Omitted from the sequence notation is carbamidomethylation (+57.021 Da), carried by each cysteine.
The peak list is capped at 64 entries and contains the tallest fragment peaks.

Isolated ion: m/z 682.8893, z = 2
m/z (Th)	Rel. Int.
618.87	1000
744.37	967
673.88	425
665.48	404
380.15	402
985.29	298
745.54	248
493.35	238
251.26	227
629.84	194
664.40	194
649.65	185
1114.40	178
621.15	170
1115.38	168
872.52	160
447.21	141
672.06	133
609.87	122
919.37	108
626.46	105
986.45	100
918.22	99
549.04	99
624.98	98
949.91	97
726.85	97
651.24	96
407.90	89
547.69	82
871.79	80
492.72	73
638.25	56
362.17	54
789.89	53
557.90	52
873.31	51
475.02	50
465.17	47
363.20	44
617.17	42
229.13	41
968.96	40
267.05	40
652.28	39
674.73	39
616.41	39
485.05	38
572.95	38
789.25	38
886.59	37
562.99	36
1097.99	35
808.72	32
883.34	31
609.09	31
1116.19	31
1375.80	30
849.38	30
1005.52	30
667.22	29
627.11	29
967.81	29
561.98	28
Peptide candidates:
* LHELKPAEGSRK (0.99)
Chemical formula: C59H101N19O18 | Share of listed intensity explained: 50% | Cleavages seen: 8 of 11 | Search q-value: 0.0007 | From protein: Large ribosomal subunit protein uL15 (rplO, A0A2T5IP64) | Protein positions: 3-14 | Precursor neutral mass: 1363.764 Da | Order not shown by the fragments: P6-A7, G9-R11
Ions assigned: y4 = 447.21; y7 = 744.37; y8 = 872.52; y9 = 985.29; y10 = 1114.40; y10^2 = 557.90; y11^2 = 626.46; b2 = 251.26; b3 = 380.15; b5 = 621.15; b7 = 789.25; b8 = 918.22; b11^2 = 609.87; y10-18^2 = 549.04; b3-18 = 362.17; a4 = 465.17; b4 or y9^2 = 493.35; precursor-18^2 = 673.88; y7 iso1 = 745.54; y9 iso1 = 986.45

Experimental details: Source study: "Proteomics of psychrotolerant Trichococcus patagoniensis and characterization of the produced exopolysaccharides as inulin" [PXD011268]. Sampled organism(s): Trichococcus patagoniensis. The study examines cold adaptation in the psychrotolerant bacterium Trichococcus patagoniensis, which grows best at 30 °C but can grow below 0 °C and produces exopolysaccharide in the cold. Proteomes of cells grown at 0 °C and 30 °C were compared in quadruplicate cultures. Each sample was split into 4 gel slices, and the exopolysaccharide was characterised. Experimental condition: strain: DSM 18806T; material: cells; treatment: growth at 0 °C; extract: French press lysate, in-gel tryptic digest; fraction: gel slice d. The digestion used trypsin. Instrument = LTQ Orbitrap; fragmentation = CID. Fragment tolerance: 0.5 m/z.